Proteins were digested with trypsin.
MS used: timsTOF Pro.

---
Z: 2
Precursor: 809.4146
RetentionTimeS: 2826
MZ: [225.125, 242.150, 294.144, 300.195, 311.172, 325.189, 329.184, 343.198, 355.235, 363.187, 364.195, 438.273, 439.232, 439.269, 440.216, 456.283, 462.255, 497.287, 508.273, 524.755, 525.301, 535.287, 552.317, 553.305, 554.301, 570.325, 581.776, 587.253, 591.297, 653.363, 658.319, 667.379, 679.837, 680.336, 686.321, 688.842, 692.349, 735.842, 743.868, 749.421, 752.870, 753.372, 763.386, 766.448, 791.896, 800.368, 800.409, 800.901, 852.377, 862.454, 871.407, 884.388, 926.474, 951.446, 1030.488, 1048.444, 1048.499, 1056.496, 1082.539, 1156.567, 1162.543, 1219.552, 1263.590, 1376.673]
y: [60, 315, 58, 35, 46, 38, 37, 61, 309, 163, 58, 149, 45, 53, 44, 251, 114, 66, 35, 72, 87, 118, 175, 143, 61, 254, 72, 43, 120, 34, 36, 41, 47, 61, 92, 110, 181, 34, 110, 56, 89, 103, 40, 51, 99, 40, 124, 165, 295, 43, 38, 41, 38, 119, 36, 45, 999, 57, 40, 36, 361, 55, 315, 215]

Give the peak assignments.
- 363.19: y3 +SEK
- 462.26: y4 +V
- 591.30: y5 +E
- 692.35: y6 +T
- 852.38: y7 +C(+57.02)
- 951.45: y8 +V
- 1048.50: y9 +P
- 524.76: y9 2+
- 1162.54: y10 +N
- 581.78: y10 2+
- 1263.59: y11 +T
- 1376.67: y12 +L
- 688.84: y12 2+
- 752.87: y13 2+ +Q
- 242.15: b2 +IQ
- 355.24: b3 +L
- 456.28: b4 +T
- 570.33: b5 +N
- 667.38: b6 +P
- 766.45: b7 +V
- 926.47: b8 +C(+57.02)
- 1156.57: b10 +TE
- 1030.49: y9-H2O
- 679.84: y12-H2O 2+
- 743.87: y13-H2O 2+
- 225.13: b2-NH3
- 438.27: b4-H2O
- 552.32: b5-H2O
- 749.42: b7-NH3
- 800.41: precursor-H2O 2+
- 800.90: precursor-NH3 2+
- 311.17: internal-NPV
- 325.19: internal-QLT-H2O
- 329.18: internal-LTN
- 343.20: internal-QLT
- 587.25: internal-PVC(+57.02)TE
- 686.32: internal-PVC(+57.02)TEV
- 680.34: y12-H2O 2+ M+1
- 753.37: y13 2+ M+1

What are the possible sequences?
IQLTNPVC(+57.02)TEVSEK (prob. 0.99)

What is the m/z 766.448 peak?
Assignment for m/z 766.448: b7, i.e. the first 7 residues (IQLTNPV), charge 1+.

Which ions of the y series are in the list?
y3, y4, y5, y6, y7, y8, y9, y10, y11, y12 and y13.

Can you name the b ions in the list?
b2, b3, b4, b5, b6, b7, b8 and b10.